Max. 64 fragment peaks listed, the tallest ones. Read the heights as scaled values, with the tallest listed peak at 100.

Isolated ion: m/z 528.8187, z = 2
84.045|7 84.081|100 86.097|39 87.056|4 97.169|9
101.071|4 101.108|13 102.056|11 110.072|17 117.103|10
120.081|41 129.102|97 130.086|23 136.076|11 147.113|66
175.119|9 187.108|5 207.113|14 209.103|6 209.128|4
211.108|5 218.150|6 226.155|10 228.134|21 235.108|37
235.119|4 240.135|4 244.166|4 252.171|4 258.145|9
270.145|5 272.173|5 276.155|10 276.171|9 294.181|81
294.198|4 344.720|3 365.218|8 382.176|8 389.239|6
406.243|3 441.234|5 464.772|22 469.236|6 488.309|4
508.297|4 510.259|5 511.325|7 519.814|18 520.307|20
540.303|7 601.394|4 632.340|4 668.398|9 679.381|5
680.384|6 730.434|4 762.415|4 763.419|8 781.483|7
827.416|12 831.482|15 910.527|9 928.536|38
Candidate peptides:
1. KPTEIVIEK (confidence 99%)
PTMs: none; Elemental formula: C48H85N11O15; Precursor error: +0.2 ppm; Order not fixed by the main ion series: none
Peak identities: y1 +K 147.113, y2 +E 276.155, y3 +I 389.239, y4 +V 488.309, y5 +I 601.394, y6 +E 730.434, y7 +T 831.482, y8 +P 928.536, y8++ 464.772, b2 +KP 226.155, b6 668.398, b7 +I 781.483, b8 +E 910.527, y1-H2O 129.102, y1-NH3 130.086, y2-H2O 258.145, b2-NH3 209.128, a1 101.108, precursor-H2O++ 519.814, precursor-NH3++ 520.307, internal PTEI 441.234, internal PTEIV 540.303, imm E-H2O 84.045, imm K-NH3 84.081, imm L/I 86.097, imm E 102.056

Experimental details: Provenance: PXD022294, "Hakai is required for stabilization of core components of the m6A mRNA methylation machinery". Organism(s): Drosophila melanogaster. Recorded for this sample: strain: S2R+; material: cells; genotype: control knockdown (lacZ dsRNA). Protease used: trypsin. Instrument: Q Exactive Plus, HCD.